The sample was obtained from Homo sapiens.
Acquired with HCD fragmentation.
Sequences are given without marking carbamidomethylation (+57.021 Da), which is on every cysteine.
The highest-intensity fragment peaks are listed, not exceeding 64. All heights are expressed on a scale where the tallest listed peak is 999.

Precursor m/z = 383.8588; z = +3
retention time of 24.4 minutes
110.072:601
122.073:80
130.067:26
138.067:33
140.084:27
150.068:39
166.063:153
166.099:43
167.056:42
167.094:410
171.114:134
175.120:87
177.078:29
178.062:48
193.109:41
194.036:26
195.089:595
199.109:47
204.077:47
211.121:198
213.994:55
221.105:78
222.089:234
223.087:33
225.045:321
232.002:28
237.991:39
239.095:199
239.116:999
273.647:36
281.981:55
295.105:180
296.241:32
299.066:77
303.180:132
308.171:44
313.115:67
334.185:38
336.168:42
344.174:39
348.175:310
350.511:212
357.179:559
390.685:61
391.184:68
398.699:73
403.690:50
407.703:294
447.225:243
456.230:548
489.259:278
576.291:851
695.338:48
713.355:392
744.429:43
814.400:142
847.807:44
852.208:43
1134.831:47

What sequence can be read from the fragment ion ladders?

Since the precursor at m/z 383.8588 has charge 3+, its neutral mass is 1148.555 Da.

y ladder, starting at 19.018 for water plus a proton, read from the C-terminus:
y1 175.120: +156.102 = R
y2 303.180: +128.060 = Q
y3 489.259: +186.079 = W
y4 576.291: +87.032 = S
y5 713.355: +137.064 = H
y6 814.400: +101.045 = T
What is left from the last y ion to MH+: 335.16 = a gap (residues unknown)

b ladder (N-terminus first), start = proton (1.007):
b2 239.116: +238.109 = a gap that could be H + T
b3 336.168: +97.052 = P

Partial sequence: (238.109 Da)PTHSWQR.

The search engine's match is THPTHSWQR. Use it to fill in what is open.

- TH: calculated 238.107, observed 238.109
Total: 1148.548 Da calculated, 1148.555 Da from the precursor.

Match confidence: confident, 99%
Peak identities:
110.072 → immonium H
171.114 → internal PT-CO
175.120 → y(1)+
199.109 → internal PT
211.121 → a(2)+
221.105 → b(2)-H2O+
239.116 → b(2)+
303.180 → y(2)+
308.171 → a(3)+
336.168 → b(3)+
348.175 → y(5)-H2O++
357.179 → y(5)++
398.699 → y(6)-H2O++
407.703 → y(6)++
447.225 → y(7)-H2O++
456.230 → y(7)++
489.259 → y(3)+
576.291 → y(4)+
695.338 → y(5)-H2O+
713.355 → y(5)+
814.400 → y(6)+